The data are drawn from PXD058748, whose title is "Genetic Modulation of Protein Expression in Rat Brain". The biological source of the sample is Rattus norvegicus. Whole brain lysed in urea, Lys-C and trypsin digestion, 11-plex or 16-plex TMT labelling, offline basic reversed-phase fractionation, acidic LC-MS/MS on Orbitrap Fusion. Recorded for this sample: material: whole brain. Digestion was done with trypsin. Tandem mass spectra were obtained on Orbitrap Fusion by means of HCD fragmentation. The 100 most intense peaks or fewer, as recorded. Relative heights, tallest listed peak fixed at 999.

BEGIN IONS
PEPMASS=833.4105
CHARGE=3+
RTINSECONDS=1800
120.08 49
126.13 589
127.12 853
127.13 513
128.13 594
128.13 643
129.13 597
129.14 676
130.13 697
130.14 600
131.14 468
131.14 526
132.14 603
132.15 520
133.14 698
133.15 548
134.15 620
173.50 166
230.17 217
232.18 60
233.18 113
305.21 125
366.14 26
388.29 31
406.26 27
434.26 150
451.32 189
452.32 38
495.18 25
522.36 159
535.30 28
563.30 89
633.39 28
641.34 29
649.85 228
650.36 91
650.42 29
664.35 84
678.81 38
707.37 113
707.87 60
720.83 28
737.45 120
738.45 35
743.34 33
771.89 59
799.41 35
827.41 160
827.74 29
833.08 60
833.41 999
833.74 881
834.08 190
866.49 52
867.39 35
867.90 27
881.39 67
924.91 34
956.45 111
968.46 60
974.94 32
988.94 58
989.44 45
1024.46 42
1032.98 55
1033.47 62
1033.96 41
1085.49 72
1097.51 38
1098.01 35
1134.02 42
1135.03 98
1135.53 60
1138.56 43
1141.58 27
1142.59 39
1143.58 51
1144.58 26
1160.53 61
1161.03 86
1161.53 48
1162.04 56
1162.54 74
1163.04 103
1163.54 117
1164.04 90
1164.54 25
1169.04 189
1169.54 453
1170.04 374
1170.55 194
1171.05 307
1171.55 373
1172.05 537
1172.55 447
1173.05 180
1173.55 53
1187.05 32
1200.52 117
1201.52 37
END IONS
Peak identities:
  120.08 imm. F
  126.13 reporter ion
  127.12 reporter ion
  127.13 reporter ion
  128.13 reporter ion
  128.13 reporter ion
  129.13 reporter ion
  129.14 reporter ion
  130.13 reporter ion
  130.14 reporter ion
  131.14 reporter ion
  131.14 reporter ion
  132.14 reporter ion
  132.15 reporter ion
  133.14 reporter ion
  133.15 reporter ion
  134.15 reporter ion
  305.21 whole tag
  406.26 a1+
  434.26 b1+
  451.32 y1+
  452.32 y1+ iso1
  522.36 y2+
  535.30 a2+
  563.30 b2+
  633.39 y3-NH3+
  641.34 y8-NH3++
  649.85 y8++
  650.36 y8++ iso1
  650.42 y3+
  664.35 b3+
  678.81 b8++
  707.37 y9++
  707.87 y9++ iso1
  737.45 y4+
  738.45 y4+ iso1
  743.34 b9++
  771.89 y10++
  799.41 a4+
  827.41 b4+
  833.41 parent+++
  833.74 parent+++ iso1
  834.08 parent+++ iso2
  866.49 y5+
  881.39 b11++
  924.91 b12++
  956.45 b5+
  968.46 y13++
  988.94 b13++
  989.44 b13++ iso1
  1024.46 b14++
  1032.98 y14++
  1085.49 b6+
  1200.52 b7+
  1201.52 b7+ iso1
First choice: [TMTpro]-EETYEEDREFESQAK[TMTpro] (near certain)
Mods: a TMTpro tag on the N-terminus and a TMTpro tag on K15; Formula: C95[13C]14H166N22[15N]4O40; Calculated mass: 2497.2106 Da; Bonds covered: 14 of 14; Residues whose order the peaks leave open: none